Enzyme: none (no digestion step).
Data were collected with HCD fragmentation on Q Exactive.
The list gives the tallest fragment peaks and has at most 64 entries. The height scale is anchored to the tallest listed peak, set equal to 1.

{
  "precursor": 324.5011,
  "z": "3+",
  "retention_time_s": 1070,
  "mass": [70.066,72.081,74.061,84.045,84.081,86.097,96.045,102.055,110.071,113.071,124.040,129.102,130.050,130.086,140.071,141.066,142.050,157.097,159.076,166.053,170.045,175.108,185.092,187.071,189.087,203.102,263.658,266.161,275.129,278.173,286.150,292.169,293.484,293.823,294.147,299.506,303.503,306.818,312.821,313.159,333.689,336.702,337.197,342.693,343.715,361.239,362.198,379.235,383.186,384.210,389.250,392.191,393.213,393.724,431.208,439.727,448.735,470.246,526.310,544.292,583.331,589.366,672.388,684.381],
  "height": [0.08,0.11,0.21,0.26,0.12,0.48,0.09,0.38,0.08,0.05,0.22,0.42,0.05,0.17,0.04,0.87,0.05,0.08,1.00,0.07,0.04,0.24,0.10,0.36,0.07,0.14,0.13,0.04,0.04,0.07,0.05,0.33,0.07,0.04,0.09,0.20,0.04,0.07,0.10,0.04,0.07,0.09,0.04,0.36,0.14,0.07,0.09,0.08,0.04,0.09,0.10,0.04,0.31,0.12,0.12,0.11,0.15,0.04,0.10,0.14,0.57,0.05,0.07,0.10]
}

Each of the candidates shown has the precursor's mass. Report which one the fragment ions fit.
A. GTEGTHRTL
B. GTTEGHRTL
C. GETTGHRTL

GETTGHRTL, option C.

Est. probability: 99%
Peak labels:
- 74.061: imm T
- 84.045: imm E-H2O
- 86.097: imm L/I
- 102.055: imm E
- 110.071: imm H
- 159.076: a2
- 175.108: internal-TT-CO
- 185.092: internal-TT-H2O
- 187.071: b2
- 203.102: internal-TT
- 263.658: y4++
- 292.169: y5++
- 333.689: y6-H2O++
- 342.693: y6++
- 384.210: y7-H2O++
- 389.250: y3
- 393.213: y7++
- 448.735: y8-H2O++
- 526.310: y4
- 583.331: y5
- 684.381: y6